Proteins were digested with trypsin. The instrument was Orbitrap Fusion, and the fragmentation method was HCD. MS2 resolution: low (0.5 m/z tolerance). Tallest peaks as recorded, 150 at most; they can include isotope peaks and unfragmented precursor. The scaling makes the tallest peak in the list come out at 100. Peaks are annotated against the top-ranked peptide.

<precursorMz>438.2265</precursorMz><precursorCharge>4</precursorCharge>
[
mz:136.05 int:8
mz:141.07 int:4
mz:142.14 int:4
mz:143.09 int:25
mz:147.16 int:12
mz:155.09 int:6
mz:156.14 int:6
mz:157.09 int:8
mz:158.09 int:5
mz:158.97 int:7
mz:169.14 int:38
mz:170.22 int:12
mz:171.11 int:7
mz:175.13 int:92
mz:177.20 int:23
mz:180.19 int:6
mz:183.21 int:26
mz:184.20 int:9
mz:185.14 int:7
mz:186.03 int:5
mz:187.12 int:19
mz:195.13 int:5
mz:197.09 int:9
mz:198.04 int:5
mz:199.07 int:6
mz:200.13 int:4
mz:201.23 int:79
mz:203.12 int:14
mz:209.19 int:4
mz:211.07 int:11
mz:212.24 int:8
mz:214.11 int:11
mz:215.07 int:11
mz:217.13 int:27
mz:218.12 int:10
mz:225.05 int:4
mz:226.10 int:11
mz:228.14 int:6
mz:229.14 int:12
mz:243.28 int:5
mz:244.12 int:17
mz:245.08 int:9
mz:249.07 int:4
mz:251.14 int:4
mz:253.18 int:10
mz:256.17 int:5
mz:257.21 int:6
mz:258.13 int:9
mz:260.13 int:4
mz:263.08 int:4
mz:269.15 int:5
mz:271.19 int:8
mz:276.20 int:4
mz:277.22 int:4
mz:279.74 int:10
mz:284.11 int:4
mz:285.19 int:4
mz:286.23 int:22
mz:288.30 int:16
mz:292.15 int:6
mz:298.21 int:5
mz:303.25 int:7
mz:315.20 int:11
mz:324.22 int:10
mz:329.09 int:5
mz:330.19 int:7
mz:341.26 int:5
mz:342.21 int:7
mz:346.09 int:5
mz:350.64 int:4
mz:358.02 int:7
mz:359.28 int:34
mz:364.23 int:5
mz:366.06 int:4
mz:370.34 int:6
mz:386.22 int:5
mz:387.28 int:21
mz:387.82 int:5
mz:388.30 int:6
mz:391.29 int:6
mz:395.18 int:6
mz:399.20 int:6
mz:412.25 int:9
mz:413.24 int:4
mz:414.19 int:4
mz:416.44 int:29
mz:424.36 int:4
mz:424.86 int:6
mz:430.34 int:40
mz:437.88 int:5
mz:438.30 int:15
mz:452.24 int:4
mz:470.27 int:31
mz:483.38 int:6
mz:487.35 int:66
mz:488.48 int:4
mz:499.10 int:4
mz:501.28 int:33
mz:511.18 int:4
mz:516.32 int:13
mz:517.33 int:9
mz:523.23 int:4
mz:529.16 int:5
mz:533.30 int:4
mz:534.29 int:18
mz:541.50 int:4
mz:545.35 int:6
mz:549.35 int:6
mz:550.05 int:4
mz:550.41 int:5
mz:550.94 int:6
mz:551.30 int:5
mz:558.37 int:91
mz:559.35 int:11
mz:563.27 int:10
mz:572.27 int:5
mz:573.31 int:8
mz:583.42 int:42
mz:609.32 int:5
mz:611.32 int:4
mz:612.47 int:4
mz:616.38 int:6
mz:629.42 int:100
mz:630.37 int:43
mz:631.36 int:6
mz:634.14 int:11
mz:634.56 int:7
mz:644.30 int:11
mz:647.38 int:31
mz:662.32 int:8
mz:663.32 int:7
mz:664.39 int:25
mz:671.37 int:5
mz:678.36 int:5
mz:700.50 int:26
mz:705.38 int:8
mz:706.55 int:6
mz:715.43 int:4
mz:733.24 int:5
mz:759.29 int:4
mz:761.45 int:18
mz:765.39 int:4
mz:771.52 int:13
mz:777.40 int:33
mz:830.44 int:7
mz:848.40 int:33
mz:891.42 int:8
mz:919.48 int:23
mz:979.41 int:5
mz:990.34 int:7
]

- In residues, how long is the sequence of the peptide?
  17 amino acid residues.

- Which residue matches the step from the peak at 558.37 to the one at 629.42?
  gap=71.05; residue=alanine (A); residue mass=71.04

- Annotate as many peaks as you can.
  [(147.16, "y1 +K"), (303.25, "y2 +R"), (416.44, "y3 +L"), (487.35, "y4 +A"), (558.37, "y5 +A"), (279.74, "y5 2+"), (629.42, "y6 +A"), (315.20, "y6 2+"), (700.50, "y7 +A"), (771.52, "y8 +A"), (258.13, "y8 3+"), (203.12, "b2 +MA"), (260.13, "b3 +G"), (765.39, "b7"), (979.41, "b9 +VD"), (286.23, "y2-NH3"), (175.13, "a2"), (488.48, "y4 iso1"), (559.35, "y5 iso1"), (630.37, "y6 iso1")]

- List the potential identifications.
  MAGFDKDVDAAAAALRK, probability 0.99